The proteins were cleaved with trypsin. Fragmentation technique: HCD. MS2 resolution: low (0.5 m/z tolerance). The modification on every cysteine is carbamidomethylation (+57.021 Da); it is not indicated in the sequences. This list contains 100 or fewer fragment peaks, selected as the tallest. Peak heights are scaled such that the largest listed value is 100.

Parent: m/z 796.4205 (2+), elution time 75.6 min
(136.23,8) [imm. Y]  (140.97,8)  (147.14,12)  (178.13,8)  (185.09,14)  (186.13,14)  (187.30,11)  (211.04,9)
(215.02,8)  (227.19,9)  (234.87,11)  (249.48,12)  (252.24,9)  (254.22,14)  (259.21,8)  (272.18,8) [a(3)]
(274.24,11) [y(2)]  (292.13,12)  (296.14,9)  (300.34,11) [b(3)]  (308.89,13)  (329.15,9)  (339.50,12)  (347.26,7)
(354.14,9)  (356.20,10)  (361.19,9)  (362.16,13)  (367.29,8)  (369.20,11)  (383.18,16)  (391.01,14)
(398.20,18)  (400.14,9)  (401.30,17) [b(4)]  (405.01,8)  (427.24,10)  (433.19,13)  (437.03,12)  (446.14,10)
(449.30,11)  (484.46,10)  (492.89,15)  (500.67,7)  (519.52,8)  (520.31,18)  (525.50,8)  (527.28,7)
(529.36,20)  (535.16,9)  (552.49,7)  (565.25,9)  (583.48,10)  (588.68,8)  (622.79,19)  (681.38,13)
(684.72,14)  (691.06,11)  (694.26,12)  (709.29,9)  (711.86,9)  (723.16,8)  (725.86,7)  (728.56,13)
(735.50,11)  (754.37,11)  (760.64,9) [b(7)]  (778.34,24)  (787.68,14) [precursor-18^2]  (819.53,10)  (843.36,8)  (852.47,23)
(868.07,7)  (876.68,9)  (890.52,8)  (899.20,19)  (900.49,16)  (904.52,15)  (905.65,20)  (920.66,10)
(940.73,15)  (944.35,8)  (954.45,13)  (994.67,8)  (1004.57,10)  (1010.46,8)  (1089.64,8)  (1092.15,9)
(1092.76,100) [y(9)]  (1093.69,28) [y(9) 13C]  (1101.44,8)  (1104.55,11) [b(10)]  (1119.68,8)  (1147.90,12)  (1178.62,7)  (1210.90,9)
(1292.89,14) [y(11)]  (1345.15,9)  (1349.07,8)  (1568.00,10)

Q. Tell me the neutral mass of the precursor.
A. The m/z less the proton mass (1.00728), all multiplied by 2, is 1590.826 Da.

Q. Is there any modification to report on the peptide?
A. Negative.

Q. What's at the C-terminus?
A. Residue: arginine (R).

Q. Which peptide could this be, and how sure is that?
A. GELTVPYNTELTVR
Probability correct: 0.95